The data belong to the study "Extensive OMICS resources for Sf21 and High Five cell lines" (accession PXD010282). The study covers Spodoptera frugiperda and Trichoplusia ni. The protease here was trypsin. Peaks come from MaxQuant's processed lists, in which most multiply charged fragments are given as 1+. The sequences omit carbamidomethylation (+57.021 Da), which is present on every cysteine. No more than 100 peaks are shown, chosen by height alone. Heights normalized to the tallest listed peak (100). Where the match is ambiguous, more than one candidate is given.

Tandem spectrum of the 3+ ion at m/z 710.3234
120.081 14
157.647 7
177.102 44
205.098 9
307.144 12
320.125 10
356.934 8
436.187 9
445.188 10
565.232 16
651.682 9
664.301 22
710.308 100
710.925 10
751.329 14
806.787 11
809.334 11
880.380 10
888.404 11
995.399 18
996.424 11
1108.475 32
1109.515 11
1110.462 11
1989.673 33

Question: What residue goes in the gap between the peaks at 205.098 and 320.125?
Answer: Here the gap is 115.027, a match for aspartate (D) with its residue mass of 115.027.

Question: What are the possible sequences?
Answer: GFDPFMNLVLDESVEECK - very high

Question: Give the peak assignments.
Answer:
y2	307.144
y3	436.187
y4	565.232
y5	664.301
y6	751.329
y7	880.380
y8	995.399
y9	1108.475
b2	205.098
b3	320.125
b7	809.334
a2	177.102
F immonium	120.081